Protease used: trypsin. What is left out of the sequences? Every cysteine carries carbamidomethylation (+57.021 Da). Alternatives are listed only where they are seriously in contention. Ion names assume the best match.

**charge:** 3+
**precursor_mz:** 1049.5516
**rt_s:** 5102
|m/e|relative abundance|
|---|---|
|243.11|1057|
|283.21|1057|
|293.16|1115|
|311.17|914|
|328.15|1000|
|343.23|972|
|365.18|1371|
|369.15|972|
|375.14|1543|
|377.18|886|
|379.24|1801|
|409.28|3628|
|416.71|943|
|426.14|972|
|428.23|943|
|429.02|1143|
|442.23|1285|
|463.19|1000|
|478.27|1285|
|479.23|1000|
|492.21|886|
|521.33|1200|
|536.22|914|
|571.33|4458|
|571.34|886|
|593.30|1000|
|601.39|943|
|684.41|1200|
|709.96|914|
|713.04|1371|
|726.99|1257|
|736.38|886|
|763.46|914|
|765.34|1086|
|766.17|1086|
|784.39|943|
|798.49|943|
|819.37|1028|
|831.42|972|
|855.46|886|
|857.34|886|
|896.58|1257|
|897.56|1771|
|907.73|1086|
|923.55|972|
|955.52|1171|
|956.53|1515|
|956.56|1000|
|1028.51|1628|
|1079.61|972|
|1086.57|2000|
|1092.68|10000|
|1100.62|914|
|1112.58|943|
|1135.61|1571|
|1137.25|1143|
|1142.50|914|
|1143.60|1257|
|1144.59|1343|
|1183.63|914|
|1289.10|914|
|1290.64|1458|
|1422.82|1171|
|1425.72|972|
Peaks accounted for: 375.14 [int. CVD]; 409.28 [int. LPVV]; 478.27 [b9(2+)]; 571.33 [y5]; 684.41 [y6]; 955.52 [b9]; 1086.57 [b10]; 1092.68 [y10]; 1143.60 [b11]; 1144.59 [b11 isotope]; 1290.64 [b12]
Best candidate: SVALRALEDMGFYCVDNLPVVLLPDLAR
How sure: probable
Lower-ranked matches: nothing close
Elemental formula: C141H228N36O41S2
Mass error: +0.8 ppm
Bonds covered: 7 of 27
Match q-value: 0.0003
Residues the ladder does not order: S1-D9, Y13-L18, P19-L22, P24-R28